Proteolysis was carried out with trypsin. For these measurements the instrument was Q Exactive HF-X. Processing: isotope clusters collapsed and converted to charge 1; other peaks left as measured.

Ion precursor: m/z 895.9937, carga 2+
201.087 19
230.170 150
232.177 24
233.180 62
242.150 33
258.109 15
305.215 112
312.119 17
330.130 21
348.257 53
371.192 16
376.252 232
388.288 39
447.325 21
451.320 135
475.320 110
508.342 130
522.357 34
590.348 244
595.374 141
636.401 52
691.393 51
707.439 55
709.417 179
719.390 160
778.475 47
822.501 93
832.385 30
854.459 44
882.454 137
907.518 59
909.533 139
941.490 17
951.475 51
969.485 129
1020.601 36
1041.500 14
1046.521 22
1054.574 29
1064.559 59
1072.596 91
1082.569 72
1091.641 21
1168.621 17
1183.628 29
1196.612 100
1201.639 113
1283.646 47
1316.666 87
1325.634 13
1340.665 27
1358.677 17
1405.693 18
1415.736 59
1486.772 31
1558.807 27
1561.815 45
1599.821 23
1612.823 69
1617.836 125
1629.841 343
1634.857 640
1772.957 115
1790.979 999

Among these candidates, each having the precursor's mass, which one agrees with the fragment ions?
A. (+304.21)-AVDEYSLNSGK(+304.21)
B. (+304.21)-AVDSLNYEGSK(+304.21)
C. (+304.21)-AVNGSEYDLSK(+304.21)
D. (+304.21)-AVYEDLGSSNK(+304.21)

The answer is (+304.21)-AVDEYSLNSGK(+304.21), option A.

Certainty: 99%
Peak labels: precursor (1790.979), b(3) (590.348), b(1) (376.252), y(4) (709.417), b(4) (719.390), y(3) (595.374), y(6) (909.533), b(5) (882.454), y(1) (451.320), y(2) (508.342), b(6) (969.485), y(8) (1201.639), whole tag (305.215), b(2) (475.320), b(8) (1196.612), y(5) (822.501), y(7) (1072.596), y(9) (1316.666), b(7) (1082.569), y(10) (1415.736), b(7)-H2O (1064.559), a(1) (348.257), a(4) (691.393), b(6)-H2O (951.475), b(9) (1283.646), a(5) (854.459), y(8)-H2O (1183.628), a(7) (1054.574), b(10) (1340.665), a(2) (447.325), a(8) (1168.621), a(6) (941.490)